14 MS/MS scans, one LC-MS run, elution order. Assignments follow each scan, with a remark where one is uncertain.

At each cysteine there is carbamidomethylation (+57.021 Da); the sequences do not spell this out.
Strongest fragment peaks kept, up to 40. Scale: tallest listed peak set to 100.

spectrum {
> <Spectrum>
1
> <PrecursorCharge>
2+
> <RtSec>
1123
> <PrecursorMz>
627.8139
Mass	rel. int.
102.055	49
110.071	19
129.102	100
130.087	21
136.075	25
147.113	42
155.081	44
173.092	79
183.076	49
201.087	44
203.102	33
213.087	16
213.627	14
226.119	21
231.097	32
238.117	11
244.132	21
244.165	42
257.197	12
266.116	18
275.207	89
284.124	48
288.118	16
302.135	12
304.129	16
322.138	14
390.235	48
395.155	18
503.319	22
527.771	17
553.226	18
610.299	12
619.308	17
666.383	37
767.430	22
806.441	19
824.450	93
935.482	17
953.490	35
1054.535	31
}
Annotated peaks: y1-H2O+ = 129.102, y7+ = 824.450, y2+ = 275.207, a2+ = 173.092, a1+ = 102.055, b2-H2O+ = 183.076, b3-H2O+ = 284.124, y3+ = 390.235, b2+ = 201.087, y1+ = 147.113, y5+ = 666.383, y8+ = 953.490, int(TE-CO) = 203.102, int(TE) = 231.097, y9+ = 1054.535, immonium Y = 136.075, y4+ = 503.319, y6+ = 767.430, y1-NH3+ = 130.087, y7-H2O+ = 806.441, y9++ = 527.771, y8-H2O+ = 935.482, int(TEG) = 288.118, int(TE-H2O) = 213.087, int(GTY-H2O) = 304.129, int(GTY) = 322.138, y2-H2O+ = 257.197, b3+ = 302.135
Peptide matches:
1. EATEGTYIDKK [0.99]
Precursor error: -0.6 ppm

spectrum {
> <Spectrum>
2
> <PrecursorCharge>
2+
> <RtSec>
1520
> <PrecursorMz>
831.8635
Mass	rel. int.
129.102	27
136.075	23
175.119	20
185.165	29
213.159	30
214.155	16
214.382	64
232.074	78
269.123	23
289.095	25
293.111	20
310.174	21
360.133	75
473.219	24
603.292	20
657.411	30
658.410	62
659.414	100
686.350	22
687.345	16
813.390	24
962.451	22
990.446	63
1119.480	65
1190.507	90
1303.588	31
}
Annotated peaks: y11+ = 1190.507, b2+ = 232.074, b3+ = 360.133, y10+ = 1119.480, y9+ = 990.446, y12+ = 1303.588, y1-H2O+ = 129.102, int(CQ) = 289.095, b4+ = 473.219, y6+ = 686.350
Peptide matches:
1. ACQIAECSGPQDQAK [0.90]
Precursor error: -0.8 ppm

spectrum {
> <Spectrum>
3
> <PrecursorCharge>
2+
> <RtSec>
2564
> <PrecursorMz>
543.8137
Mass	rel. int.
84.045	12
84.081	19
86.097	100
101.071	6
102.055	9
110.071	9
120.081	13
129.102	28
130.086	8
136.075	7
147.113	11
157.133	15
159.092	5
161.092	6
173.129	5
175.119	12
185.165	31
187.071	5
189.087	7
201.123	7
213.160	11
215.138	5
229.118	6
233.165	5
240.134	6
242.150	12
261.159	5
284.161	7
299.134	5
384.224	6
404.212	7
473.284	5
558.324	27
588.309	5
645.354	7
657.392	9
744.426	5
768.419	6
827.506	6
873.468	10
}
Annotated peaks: immonium L/I = 86.097, y1-H2O+ = 129.102, y5+ = 558.324, immonium K-NH3 = 84.081, immonium Q-NH3 = 84.045, y1+ = 147.113, y6+ = 657.392, y1-NH3+ = 130.086, b2+ = 189.087, b3-H2O+ = 284.161, immonium Q = 101.071, y7-NH3+ = 768.419, a2+ = 161.092, y7-H2O++ = 384.224, int(PSN) = 299.134
Peptide matches:
1. TSLQVPSNIK [0.90]
Precursor error: +4.4 ppm

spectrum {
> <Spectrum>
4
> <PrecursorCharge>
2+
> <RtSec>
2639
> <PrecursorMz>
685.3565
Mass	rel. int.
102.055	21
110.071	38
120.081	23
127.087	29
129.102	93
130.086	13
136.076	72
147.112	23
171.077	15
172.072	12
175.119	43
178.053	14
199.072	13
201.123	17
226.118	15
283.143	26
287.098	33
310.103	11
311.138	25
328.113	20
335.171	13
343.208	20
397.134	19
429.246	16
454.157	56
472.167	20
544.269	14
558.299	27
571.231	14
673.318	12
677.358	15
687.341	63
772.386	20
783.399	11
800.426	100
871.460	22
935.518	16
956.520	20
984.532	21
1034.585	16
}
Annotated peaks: y1-H2O+ = 129.102, b3+ = 287.098, y1+ = 147.112, y8+ = 871.460, immonium E = 102.055, y9+ = 984.532, y7+ = 772.386, y4+ = 429.246, y5+ = 544.269, y1-NH3+ = 130.086, b2+ = 172.072, y6+ = 673.318
Peptide matches:
1. GNDVLVVEDGPQK [0.90]
Precursor error: +7.3 ppm

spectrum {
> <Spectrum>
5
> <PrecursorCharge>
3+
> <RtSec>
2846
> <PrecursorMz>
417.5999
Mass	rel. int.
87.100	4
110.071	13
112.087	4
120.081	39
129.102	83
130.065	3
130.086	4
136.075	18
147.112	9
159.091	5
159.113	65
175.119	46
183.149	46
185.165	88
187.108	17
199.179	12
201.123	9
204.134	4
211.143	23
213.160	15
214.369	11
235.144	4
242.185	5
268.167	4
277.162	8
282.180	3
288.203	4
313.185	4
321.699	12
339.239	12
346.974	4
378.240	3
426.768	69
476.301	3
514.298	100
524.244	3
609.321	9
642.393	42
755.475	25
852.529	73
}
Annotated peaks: y4+ = 514.298, a2+ = 185.165, y7+ = 852.529, y7++ = 426.768, int(VS-CO) = 159.113, int(PL-CO) = 183.149, y1+ = 175.119, y5+ = 642.393, y6+ = 755.475, int(PL) = 211.143, int(VS) = 187.108, b2+ = 213.160, int(PLK) = 339.239, y5++ = 321.699, int(LK) = 242.185, immonium R-NH3 = 112.087, y5-NH3++ = 313.185, b3-H2O+ = 282.180, y6++ = 378.240, y8++ = 476.301
Peptide matches:
1. LVSVPLKPIER [0.99]
Precursor error: +1.6 ppm

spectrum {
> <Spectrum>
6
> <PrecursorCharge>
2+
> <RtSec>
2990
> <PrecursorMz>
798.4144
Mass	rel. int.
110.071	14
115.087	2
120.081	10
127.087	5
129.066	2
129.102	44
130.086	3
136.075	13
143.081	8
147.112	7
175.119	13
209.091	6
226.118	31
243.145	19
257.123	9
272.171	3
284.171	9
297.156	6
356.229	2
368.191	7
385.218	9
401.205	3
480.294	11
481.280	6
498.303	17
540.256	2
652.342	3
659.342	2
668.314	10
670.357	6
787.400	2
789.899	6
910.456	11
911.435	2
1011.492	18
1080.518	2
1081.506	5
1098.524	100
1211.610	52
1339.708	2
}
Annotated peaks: y9+ = 1098.524, y10+ = 1211.610, int(NK) = 243.145, y8+ = 1011.492, b5+ = 498.303, y1+ = 175.119, immonium Y = 136.075, y7+ = 910.456, b5-H2O+ = 480.294, y5+ = 668.314, b3+ = 257.123, b4+ = 385.218, b2+ = 143.081, b4-NH3+ = 368.191, b5-NH3+ = 481.280, y11++ = 670.357, precursor-NH3++ = 789.899, y9-NH3+ = 1081.506, y11+ = 1339.708, y4+ = 540.256, y9-H2O+ = 1080.518, int(NKI) = 356.229, a2+ = 115.087
Peptide matches:
1. AANKISTLEQYAMR [0.99]
Precursor error: +0.3 ppm

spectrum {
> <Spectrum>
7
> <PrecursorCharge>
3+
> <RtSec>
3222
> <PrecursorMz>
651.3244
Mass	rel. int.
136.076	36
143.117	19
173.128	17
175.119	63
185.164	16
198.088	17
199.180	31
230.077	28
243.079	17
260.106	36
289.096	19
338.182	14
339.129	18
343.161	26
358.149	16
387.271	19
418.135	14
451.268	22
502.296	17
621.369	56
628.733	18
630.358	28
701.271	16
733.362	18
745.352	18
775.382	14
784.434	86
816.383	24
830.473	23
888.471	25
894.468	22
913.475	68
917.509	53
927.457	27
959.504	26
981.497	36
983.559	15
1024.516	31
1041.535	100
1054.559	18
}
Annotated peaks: y1+ = 175.119, y9-CH4SO+ = 917.509, y9+ = 981.497, b8-H2O+ = 816.383, y8-CH4SO+ = 830.473, y8+ = 894.468, y10-CH4SO+ = 1054.559, b7-H2O+ = 745.352, y13++ = 733.362, b2-H2O+ = 198.088
Peptide matches:
1. QSASLFEAHSSTLTM(+15.99)IGR [0.60]
2. anything else [0.40]
Apparently also in the isolation window: VCQEYGLLYR [z=2] - b2+ = 260.106, y2+ = 338.182, y3+ = 451.268, y5+ = 621.369, y6+ = 784.434, y7+ = 913.475, y8+ = 1041.535

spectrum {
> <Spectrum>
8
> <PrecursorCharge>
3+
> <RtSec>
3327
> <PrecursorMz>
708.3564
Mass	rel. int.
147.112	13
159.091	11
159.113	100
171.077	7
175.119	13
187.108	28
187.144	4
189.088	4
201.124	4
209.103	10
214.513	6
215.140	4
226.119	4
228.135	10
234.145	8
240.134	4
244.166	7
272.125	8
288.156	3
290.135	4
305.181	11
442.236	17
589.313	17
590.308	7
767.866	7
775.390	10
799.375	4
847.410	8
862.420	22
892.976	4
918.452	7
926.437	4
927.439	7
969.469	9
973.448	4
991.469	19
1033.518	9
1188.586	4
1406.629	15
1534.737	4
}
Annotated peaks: a2+ = 159.113, b2+ = 187.108, y7+ = 862.420, y8+ = 991.469, b6+ = 589.313, y4+ = 442.236, y12+ = 1406.629, y1+ = 147.112, immonium W = 159.091, y3+ = 305.181, int(HA) = 209.103, y6+ = 775.390, b10+ = 1033.518, y2+ = 234.145, int(TST-H2O) = 272.125, b14++ = 767.866, y16++ = 918.452, int(TS-H2O) = 171.077, y8-H2O+ = 973.448, int(TL-CO) = 187.144, int(TL) = 215.140, b14+ = 1534.737, int(TS) = 189.088, int(TST) = 290.135, int(VT) = 201.124, b3+ = 288.156
Peptide matches:
1. SVTSTLKSDNVESWFHASK [0.90]
Precursor error: +6.7 ppm

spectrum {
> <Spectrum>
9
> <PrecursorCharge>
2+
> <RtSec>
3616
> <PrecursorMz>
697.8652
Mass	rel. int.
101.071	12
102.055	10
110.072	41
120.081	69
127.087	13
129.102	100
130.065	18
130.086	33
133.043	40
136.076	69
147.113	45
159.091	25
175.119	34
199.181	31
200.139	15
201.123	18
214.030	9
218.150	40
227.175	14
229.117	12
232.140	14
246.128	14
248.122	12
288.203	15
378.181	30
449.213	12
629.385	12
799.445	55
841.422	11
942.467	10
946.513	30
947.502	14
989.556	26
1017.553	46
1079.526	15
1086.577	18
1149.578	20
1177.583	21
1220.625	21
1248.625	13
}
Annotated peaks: y1-H2O+ = 129.102, immonium F = 120.081, b6+ = 799.445, b8+ = 1017.553, y1+ = 147.113, immonium C(cam) = 133.043, y2+ = 218.150, y1-NH3+ = 130.086, b7+ = 946.513, y3+ = 378.181, a8+ = 989.556, immonium W = 159.091, b9+ = 1177.583, y10-H2O+ = 1220.625, y2-NH3+ = 201.123, y2-H2O+ = 200.139, b10+ = 1248.625, y4+ = 449.213, immonium E = 102.055
Peptide matches:
1. RIWLTEFACAK [0.99]
Precursor error: -1.3 ppm

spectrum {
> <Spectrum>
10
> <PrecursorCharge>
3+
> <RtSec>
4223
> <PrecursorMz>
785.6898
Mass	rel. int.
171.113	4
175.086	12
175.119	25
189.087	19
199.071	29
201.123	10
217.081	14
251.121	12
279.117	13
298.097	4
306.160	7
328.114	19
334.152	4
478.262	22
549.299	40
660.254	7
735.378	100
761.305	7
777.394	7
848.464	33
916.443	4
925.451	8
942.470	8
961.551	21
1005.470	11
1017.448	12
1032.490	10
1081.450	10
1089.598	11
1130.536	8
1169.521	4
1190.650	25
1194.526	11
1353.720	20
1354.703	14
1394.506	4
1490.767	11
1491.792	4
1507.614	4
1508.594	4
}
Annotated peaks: y6+ = 735.378, y5+ = 549.299, y7+ = 848.464, b2-H2O+ = 199.071, y1+ = 175.119, y10+ = 1190.650, y4+ = 478.262, y8+ = 961.551, y11+ = 1353.720, b3-H2O+ = 328.114, a2+ = 189.087, b2+ = 217.081, y17++ = 1005.470, y9+ = 1089.598, y12+ = 1490.767, y16++ = 925.451, int(CH) = 298.097, b12+ = 1394.506, y16-H2O++ = 916.443
Peptide matches:
1. DTECGAACHYTQLIWATTTR [0.99]
Precursor error: +2.4 ppm

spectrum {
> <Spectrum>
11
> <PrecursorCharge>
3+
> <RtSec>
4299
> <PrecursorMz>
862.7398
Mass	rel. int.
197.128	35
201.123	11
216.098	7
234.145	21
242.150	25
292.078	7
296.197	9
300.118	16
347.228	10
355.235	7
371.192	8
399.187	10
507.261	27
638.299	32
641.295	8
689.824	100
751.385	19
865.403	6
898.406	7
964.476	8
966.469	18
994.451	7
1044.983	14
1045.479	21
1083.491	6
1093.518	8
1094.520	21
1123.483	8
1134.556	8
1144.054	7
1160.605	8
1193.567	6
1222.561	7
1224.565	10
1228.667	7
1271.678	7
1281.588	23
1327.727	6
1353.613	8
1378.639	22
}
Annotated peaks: y5+ = 638.299, y4+ = 507.261, y18++ = 1094.520, y17++ iso1 = 1045.479, y2+ = 234.145, y6+ = 751.385, y8+ = 966.469, b3+ = 300.118, y17++ = 1044.983, b4+ = 399.187, y3+ = 347.228, y10+ = 1224.565, int(PVV) = 296.197, y11+ = 1353.613, a4+ = 371.192, b10+ = 1134.556, y19++ = 1144.054
Peptide matches:
1. SDPVVSYRETVEEESQIMCLSK [0.99]
Precursor error: -0.5 ppm
Apparently also in the isolation window: SLFPPTNASMYNLDR [z=2] - b2+ = 201.123, y7+ = 898.406, y9+ = 1083.491, y11+ = 1281.588, y12+ = 1378.639

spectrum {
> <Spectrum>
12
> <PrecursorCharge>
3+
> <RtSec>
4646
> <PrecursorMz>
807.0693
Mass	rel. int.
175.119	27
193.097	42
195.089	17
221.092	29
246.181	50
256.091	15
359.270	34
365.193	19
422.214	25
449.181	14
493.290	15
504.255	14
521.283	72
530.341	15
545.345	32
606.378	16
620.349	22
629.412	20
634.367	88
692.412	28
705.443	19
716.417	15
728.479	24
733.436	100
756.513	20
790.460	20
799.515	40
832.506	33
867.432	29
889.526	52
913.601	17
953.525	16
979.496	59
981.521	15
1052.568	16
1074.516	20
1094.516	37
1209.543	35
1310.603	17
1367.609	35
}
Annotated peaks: b7+ = 733.436, b6+ = 634.367, b5+ = 521.283, y8+ = 979.496, b9+ = 889.526, y2+ = 246.181, int(GY-CO) = 193.097, y9+ = 1094.516, y12+ = 1367.609, y10+ = 1209.543, b8+ = 832.506, y4+ = 545.345, int(GY) = 221.092, y5+ = 692.412, b4+ = 422.214, b3+ = 365.193, a7+ = 705.443, int(HG) = 195.089, a5+ = 493.290, int(DFW) = 449.181, b5-NH3+ = 504.255
Peptide matches:
1. LNHGVLVVGYGTDDGDDFWIVK [0.99]
Precursor error: +0.2 ppm

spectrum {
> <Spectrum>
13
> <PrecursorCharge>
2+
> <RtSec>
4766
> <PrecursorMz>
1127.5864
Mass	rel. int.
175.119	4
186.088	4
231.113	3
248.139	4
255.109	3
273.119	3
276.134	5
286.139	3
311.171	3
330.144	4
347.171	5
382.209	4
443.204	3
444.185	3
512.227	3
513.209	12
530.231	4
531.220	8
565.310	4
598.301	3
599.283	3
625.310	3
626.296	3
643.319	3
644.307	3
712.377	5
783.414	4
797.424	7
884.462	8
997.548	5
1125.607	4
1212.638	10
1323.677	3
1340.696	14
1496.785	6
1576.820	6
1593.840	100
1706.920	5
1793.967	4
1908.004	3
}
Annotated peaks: y14+ = 1593.840, y11+ = 1340.696, y10+ = 1212.638, b5-NH3+ = 531.220, y7+ = 884.462, y14++ = 797.424, y13+ = 1496.785, y14-NH3+ = 1576.820, y15+ = 1706.920, y8+ = 997.548, b3+ = 347.171, y5+ = 712.377, b2+ = 276.134, y6+ = 783.414, y4+ = 565.310, y1+ = 175.119, y16+ = 1793.967, int(AN) = 186.088, int(PGVQ) = 382.209, b5-H2O+ = 530.231, a2+ = 248.139, b3-NH3+ = 330.144, y9+ = 1125.607, int(ANS-H2O) = 255.109, b6-NH3+ = 644.307, b4-NH3+ = 444.185, b6-H2O+ = 643.319, int(ANS) = 273.119, y17+ = 1908.004, b4-H2O+ = 443.204, y11-NH3+ = 1323.677
Peptide matches:
1. QFANSLPGVQSQLTAFNLYR [0.99]
Precursor error: +1.8 ppm

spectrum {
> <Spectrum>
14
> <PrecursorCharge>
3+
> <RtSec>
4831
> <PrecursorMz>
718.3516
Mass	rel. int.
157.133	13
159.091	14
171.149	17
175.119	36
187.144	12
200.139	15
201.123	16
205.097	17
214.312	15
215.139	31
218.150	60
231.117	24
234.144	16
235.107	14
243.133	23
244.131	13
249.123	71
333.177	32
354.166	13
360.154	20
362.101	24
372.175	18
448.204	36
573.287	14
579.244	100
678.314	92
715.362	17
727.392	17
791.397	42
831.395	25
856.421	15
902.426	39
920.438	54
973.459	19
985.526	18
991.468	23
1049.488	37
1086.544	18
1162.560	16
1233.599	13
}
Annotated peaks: y5+ = 579.244, y6+ = 678.314, a2+ = 249.123, y2+ = 218.150, b8+ = 920.438, y7+ = 791.397, b8-H2O+ = 902.426, y9+ = 1049.488, y4+ = 448.204, y3+ = 333.177, int(LE-CO) = 215.139, b7-H2O+ = 831.395, int(MDD) = 362.101, int(VM) = 231.117, int(LE) = 243.133, b9+ = 991.468, b3-H2O+ = 360.154, b9-H2O+ = 973.459, b10-H2O+ = 1086.544, int(LEE) = 372.175, y10+ = 1162.560, y2-NH3+ = 201.123, y2-H2O+ = 200.139, int(DK) = 244.131, b11+ = 1233.599, int(LEE-H2O) = 354.166
Peptide matches:
1. EFTEDKVAALEELVMDDAK [0.99]
Precursor error: +3.9 ppm

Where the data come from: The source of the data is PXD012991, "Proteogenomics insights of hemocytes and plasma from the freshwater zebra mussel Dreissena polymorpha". The sample was taken from Dreissena polymorpha. Proteogenomic study of zebra mussel hemolymph combining RNA-seq-derived protein databases with shotgun proteomics to discover immune proteins in hemocytes and plasma. Four hemolymph-derived protein samples were analysed. Digestion of the proteins employed trypsin. Mass spectrometer: Q Exactive.